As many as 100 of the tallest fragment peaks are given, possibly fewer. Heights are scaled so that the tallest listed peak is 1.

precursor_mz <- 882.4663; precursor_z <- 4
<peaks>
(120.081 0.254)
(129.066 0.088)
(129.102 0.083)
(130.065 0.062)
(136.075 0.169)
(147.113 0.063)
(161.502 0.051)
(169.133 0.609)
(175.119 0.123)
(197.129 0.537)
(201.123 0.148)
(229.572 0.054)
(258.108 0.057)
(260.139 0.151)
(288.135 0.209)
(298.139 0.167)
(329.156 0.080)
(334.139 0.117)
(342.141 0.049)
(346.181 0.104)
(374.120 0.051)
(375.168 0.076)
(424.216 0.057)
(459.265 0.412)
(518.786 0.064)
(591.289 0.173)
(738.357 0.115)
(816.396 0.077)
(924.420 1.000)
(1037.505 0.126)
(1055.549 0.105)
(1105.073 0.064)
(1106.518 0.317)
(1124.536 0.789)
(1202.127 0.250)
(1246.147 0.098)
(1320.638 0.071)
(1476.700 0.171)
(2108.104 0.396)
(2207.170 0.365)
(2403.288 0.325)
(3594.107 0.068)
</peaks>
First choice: RGDVYFADLSPVVGSEQGGVRPVLVIQNDIGNR, probability 0.90
Molecular formula: C154H248N46O49 | Calculated mass: 3525.8328 Da | Cleavages seen: 12 of 32 | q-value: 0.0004 | From protein: Endoribonuclease EndoA (ndoA, P96622)
Fragment assignments:
120.081,immonium F
136.075,immonium Y
169.133,internal PV-28
175.119,y1
197.129,internal PV
201.123,internal LS
258.108,internal EQ
329.156,b3
334.139,internal FAD
346.181,y3
459.265,y4
591.289,b5
738.357,b6
816.396,y7
924.420,b8
1037.505,b9
1106.518,b10-18
1124.536,b10
1320.638,b12
2108.104,y20
2207.170,y21
2403.288,y23

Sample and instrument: The sample originates from Bacillus subtilis subsp. subtilis str. 168. Conditions of this sample: strain: 168. Enzymatic digestion was performed using trypsin. Instrument of acquisition: Q Exactive.